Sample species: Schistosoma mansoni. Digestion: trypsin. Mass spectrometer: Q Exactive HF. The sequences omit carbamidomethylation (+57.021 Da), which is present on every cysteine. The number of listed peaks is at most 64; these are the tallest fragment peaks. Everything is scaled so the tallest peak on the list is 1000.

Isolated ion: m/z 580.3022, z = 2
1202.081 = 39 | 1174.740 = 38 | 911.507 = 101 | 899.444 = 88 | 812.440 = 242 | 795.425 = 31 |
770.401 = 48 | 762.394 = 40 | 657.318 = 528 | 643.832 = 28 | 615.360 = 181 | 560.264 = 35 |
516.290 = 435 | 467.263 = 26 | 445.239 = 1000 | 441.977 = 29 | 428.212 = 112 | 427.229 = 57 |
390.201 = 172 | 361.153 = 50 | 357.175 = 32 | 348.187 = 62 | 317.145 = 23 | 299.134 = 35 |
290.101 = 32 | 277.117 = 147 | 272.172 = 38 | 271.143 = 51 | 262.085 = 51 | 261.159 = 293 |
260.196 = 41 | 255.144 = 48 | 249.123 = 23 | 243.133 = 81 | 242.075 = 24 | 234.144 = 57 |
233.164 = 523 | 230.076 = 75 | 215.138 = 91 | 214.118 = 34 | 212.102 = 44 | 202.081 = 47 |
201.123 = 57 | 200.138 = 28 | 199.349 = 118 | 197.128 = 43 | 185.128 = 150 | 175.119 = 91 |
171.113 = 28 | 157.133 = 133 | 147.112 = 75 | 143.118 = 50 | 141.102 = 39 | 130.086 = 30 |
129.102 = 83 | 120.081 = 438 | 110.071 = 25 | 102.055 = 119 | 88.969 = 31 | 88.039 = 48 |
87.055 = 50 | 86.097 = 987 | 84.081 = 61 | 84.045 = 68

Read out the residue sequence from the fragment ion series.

At charge 2+, a precursor m/z of 580.3022 gives a neutral mass of 1158.590 Da.

Start at 19.018 (water plus a proton) and follow the y series from the C-terminus:
y1 147.112: +128.094 = K
y2 234.144: +87.032 = S
y3 348.187: +114.043 = N
y4 445.239: +97.052 = P
y5 560.264: +115.025 = D
y6 657.318: +97.054 = P
y7 770.401: +113.083 = L/I
y8 899.444: +129.043 = E
Taking the last y ion from MH+ leaves 260.15 = a gap that fits F + L/I (order open)

b series (read from the N-terminus; start 1.007, a proton):
b2 261.159: +260.152 = a gap that fits F + L/I (order open)
b3 390.201: +129.042 = E

Combined: [260.152]ELPDPNSK. These steps give only the mass of each gap. Each L may be isoleucine.

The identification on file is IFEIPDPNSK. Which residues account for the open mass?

IF weighs 260.152, for the gap of 260.152.
Its calculated mass is 1158.592 Da, and the precursor gives 1158.590.

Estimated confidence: 0.99
Fragment matches:
immonium E-H2O: 84.045
immonium K-NH3: 84.081
immonium L/I: 86.097
immonium N: 87.055
immonium D: 88.039
immonium E: 102.055
immonium F: 120.081
y1-H2O: 129.102
y1-NH3: 130.086
y1: 147.112
internal NS: 202.081
internal PN: 212.102
internal EI-CO: 215.138
a2: 233.164
y2: 234.144
internal EI: 243.133
internal FE-CO: 249.123
b2: 261.159
internal FE: 277.117
internal PNS: 299.134
y3: 348.187
b3: 390.201
y4-H2O: 427.229
y4-NH3: 428.212
y4: 445.239
y5: 560.264
y6: 657.318
y7: 770.401
y8: 899.444